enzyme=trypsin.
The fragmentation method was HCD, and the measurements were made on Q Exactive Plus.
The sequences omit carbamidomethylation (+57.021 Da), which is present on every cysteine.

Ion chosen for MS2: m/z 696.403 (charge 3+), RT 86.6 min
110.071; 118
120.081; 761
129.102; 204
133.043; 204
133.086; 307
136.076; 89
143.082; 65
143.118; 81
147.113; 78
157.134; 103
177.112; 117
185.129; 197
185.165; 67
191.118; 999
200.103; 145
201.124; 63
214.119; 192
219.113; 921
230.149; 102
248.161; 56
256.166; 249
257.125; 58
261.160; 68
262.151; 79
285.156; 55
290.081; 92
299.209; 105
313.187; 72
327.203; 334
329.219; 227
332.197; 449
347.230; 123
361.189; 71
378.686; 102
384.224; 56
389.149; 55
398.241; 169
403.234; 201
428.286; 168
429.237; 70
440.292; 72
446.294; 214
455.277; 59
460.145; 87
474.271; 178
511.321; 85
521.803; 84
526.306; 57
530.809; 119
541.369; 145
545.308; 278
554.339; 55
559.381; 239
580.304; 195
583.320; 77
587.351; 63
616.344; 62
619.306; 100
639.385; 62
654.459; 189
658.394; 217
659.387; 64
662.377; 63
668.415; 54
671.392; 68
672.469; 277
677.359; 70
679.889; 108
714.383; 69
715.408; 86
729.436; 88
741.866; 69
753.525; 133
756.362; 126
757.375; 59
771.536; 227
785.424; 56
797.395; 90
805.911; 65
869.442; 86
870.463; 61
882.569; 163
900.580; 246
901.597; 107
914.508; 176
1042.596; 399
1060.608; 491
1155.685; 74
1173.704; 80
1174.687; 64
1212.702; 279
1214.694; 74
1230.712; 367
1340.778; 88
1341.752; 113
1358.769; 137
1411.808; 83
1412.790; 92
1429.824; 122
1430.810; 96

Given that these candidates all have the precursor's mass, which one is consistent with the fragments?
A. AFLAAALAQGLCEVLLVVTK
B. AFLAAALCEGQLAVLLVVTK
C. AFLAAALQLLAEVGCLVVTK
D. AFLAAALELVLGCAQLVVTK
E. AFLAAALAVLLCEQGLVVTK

A. The counts of b and y ions that match are 25 for A, 15 for B, 14 for C, 13 for D and 17 for E.

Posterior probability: 99%
Interpreted peaks: 120.081 -> imm F; 129.102 -> y1-H2O; 133.043 -> imm C(cam); 143.082 -> AA internal; 147.113 -> y1; 157.134 -> LA-CO internal; 185.129 -> LA internal; 191.118 -> a2; 200.103 -> AQ internal; 201.124 -> VT internal; 214.119 -> AAA internal; 219.113 -> b2; 230.149 -> y2-H2O; 248.161 -> y2; 256.166 -> LAA internal; 257.125 -> AQG internal; 261.160 -> FL internal; 290.081 -> CE internal; 313.187 -> LAQ internal; 327.203 -> LAAA internal; 329.219 -> y3-H2O; 332.197 -> b3; 347.230 -> y3; 384.224 -> ALAQ internal; 389.149 -> CEV internal; 403.234 -> b4; 428.286 -> y4-H2O; 446.294 -> y4; 474.271 -> b5; 521.803 -> y9-H2O++; 530.809 -> y9++; 541.369 -> y5-H2O; 545.308 -> b6; 559.381 -> y5; 587.351 -> y10++; 654.459 -> y6-H2O; 658.394 -> b7; 672.469 -> y6; 679.889 -> y12++; 715.408 -> y13++; 729.436 -> b8; 753.525 -> y7-H2O; 771.536 -> y7; 882.569 -> y8-H2O; 900.580 -> y8; 914.508 -> b10; 1042.596 -> y9-H2O; 1060.608 -> y9; 1155.685 -> y10-H2O; 1173.704 -> y10; 1212.702 -> y11-H2O; 1230.712 -> y11; 1341.752 -> y12-NH3; 1358.769 -> y12; 1411.808 -> y13-H2O; 1412.790 -> y13-NH3; 1429.824 -> y13